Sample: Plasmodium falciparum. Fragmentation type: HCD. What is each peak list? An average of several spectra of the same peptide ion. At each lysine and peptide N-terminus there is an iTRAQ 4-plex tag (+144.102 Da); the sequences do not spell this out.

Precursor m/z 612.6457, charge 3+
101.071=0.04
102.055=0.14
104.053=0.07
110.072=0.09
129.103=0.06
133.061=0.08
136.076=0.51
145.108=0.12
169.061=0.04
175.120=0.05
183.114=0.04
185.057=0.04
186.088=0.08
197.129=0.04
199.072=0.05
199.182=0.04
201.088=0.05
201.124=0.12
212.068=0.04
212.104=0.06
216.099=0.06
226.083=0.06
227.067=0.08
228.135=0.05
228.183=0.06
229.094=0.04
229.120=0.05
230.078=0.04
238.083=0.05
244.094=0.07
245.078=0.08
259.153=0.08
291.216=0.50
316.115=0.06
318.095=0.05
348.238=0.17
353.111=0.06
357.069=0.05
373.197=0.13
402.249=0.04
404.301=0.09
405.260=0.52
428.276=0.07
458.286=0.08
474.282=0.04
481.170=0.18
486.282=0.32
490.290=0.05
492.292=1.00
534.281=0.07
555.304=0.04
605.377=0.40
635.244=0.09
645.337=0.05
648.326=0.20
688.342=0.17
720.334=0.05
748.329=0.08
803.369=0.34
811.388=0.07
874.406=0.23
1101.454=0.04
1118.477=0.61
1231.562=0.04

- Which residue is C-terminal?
  K (lysine).

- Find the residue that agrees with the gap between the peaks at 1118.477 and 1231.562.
  Spacing 113.085 -> leucine or isoleucine (L/I), residue mass 113.084.

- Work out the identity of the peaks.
  291.216 is y1 +K | 348.238 is y2 +G | 405.260 is y3 +G | 492.292 is y4 +S | 605.377 is y5 +I | 259.153 is b1 +N | 373.197 is b2 +N | 486.282 is b3 +I | 688.342 is b5 +SD | 803.369 is b6 +D | 874.406 is b7 +A | 1118.477 is b9 +ED | 1231.562 is b10 +I | 474.282 is y4-H2O | 555.304 is b4-H2O | 1101.454 is b9-NH3 | 458.286 is a3 | 183.114 is int IS-H2O | 201.088 is int AE | 201.124 is int IS | 227.067 is int ED-H2O | 228.135 is int NI | 229.120 is int DI | 245.078 is int ED | 316.115 is int DAE | 318.095 is int SDD | 102.055 is imm E | 145.108 is tag ion

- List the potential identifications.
  NNISDDAEDIISGGK
Estimated probability: 99%
Alternative assignments: none in contention

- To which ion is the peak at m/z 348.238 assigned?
  m/z 348.238 is identified as y2, representing the last 2 residues (GK), charge 1+.